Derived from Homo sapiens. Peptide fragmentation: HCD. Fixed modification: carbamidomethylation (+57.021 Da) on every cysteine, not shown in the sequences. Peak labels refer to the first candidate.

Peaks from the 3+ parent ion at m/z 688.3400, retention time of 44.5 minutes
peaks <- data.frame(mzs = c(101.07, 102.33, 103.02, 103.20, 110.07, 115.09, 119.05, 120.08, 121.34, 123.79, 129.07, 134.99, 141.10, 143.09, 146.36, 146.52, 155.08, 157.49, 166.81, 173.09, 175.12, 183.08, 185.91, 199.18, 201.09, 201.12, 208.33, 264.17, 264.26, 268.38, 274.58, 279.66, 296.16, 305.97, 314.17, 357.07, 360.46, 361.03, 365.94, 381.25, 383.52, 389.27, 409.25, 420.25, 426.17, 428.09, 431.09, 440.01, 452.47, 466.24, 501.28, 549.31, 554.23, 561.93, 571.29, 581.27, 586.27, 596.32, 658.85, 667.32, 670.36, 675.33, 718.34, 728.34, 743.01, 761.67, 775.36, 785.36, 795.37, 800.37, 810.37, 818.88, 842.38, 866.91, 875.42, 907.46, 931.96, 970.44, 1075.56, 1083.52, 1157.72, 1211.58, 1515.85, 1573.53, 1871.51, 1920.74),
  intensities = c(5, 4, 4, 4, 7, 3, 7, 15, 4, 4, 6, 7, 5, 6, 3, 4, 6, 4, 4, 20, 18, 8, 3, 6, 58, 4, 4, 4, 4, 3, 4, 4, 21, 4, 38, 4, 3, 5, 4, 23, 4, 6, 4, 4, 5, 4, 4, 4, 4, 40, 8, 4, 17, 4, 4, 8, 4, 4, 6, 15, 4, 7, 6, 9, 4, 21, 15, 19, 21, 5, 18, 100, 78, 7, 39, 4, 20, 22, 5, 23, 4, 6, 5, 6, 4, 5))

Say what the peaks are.
818.88 y15^2 | 842.38 y8 | 201.09 b2 | 466.24 y4 | 875.42 y16^2 | 314.17 b3 | 1083.52 y10 | 970.44 y9 | 296.16 b3-H2O | 173.09 a2 | 931.96 y17^2 | 785.36 y7 | 175.12 y1 | 810.37 y15-NH3^2 | 120.08 F immonium | 775.36 y14^2 | 728.34 y6 | 581.27 y5 | 183.08 b2-H2O | 866.91 y16-NH3^2 | 110.07 H immonium | 1211.58 y11 | 718.34 y13^2 | 101.07 Q immonium | 1075.56 b10-H2O | 426.17 int(SNSH) | 201.12 int(IS) | 409.25 b4-H2O

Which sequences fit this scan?
EALISNSHQLQGGFDGYAR, very strong, 99%

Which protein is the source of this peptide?
Transcription factor Maf (MAF, O75444), residues 115 to 133.

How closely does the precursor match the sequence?
With a calculated m/z of 688.3362, the error comes to +5.5 ppm.

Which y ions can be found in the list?
y1, y4, y5, y6, y7, y8, y9, y10, y11, y13, y14, y15, y16 and y17.

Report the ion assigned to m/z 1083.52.
The peak at m/z 1083.52 is assigned to y10, which represents the last 10 residues (LQGGFDGYAR), charge 1+.